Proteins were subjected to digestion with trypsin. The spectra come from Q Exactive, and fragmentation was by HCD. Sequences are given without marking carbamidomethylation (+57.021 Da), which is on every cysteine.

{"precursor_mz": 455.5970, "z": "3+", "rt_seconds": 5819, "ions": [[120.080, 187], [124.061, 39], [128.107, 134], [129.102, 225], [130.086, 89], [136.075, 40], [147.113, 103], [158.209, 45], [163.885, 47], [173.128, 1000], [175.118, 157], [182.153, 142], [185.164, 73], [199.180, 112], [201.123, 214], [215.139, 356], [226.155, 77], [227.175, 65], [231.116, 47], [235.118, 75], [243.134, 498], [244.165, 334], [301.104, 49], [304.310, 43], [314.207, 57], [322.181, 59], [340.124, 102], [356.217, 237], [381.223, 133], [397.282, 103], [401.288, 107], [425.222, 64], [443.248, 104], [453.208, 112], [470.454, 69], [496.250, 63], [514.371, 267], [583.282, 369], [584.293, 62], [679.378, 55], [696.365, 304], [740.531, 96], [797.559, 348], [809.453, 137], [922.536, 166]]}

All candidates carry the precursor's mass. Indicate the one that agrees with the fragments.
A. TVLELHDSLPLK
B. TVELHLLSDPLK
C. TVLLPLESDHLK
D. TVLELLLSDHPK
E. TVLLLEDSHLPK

Choice D (TVLELLLSDHPK).

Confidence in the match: very high, 99%
Fragment matches:
y1-H2O 129.10
y1-NH3 130.09
y1 147.11
a2 173.13
int LL-CO 199.18
b2 201.12
int LE-CO 215.14
y2-H2O 226.16
int LL 227.18
int HP 235.12
int LE 243.13
y2 244.17
b3 314.21
int SDH 340.12
int LEL 356.22
y3 381.22
b4 443.25
int LSDH 453.21
y4 496.25
y5 583.28
y6 696.37
y7 809.45
y8 922.54